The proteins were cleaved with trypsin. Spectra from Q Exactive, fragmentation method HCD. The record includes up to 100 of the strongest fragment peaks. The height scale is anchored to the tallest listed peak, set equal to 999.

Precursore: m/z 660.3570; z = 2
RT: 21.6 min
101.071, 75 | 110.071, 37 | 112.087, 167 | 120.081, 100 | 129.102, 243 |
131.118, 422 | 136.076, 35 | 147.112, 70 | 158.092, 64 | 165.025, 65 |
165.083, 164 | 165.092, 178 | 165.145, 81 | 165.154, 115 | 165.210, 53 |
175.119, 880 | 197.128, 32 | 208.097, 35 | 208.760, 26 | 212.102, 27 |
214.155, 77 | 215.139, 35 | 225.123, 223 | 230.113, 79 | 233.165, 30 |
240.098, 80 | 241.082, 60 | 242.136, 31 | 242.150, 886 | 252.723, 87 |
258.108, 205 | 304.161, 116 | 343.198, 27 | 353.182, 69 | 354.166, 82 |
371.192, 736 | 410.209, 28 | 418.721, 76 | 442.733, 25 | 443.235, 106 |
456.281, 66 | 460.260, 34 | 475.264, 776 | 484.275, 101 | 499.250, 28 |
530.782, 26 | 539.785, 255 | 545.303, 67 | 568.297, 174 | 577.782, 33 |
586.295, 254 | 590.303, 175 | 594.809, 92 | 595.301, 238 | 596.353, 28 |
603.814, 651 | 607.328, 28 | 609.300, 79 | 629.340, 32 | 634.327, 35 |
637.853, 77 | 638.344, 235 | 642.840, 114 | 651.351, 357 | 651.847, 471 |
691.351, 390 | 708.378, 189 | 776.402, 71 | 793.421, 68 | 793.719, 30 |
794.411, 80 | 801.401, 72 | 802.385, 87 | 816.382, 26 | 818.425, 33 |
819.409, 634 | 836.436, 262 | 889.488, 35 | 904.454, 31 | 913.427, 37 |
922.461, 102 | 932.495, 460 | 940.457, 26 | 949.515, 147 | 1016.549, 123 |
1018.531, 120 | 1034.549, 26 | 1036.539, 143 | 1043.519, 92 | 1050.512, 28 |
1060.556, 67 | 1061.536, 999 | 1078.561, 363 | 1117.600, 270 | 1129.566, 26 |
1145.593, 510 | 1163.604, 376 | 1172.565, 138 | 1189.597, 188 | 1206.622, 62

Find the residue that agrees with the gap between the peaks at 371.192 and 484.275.
Observed 113.083, residue mass 113.084, matched to leucine or isoleucine (L/I).

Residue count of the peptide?
It contains 10 residues.

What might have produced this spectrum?
IQEIQTFRER - 99%

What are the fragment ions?
101.07 is immonium Q, 112.09 is immonium R-NH3, 120.08 is immonium F, 158.09 is y1-NH3, 175.12 is y1, 212.10 is int QT-H2O, 214.16 is a2, 225.12 is b2-NH3, 230.11 is int QT, 240.10 is int QE-H2O, 242.15 is b2, 258.11 is int QE, 304.16 is y2, 343.20 is a3, 353.18 is b3-H2O, 354.17 is b3-NH3, 371.19 is b3, 410.21 is y6-NH3^2, 418.72 is y6^2, 443.24 is y3-NH3, 456.28 is a4, 460.26 is y3, 475.26 is y7^2, 484.28 is b4, 499.25 is int QEIQ, 530.78 is y8-H2O^2, 539.79 is y8^2, 590.30 is y4-NH3, 594.81 is y9-H2O^2, 603.81 is y9^2, 607.33 is y4, 651.35 is precursor-H2O^2, 651.85 is precursor-NH3^2, 691.35 is y5-NH3, 708.38 is y5, 818.43 is y6-H2O, 819.41 is y6-NH3, 836.44 is y6, 932.50 is y7-NH3, 949.52 is y7, 1016.55 is b8, 1060.56 is y8-H2O, 1061.54 is y8-NH3, 1078.56 is y8, 1117.60 is a9, 1145.59 is b9, 1189.60 is y9-NH3, 1206.62 is y9

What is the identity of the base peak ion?
Identity of m/z 1061.536: y8-NH3 - the last 8 residues (EIQTFRER), charge 1+ after loss of ammonia.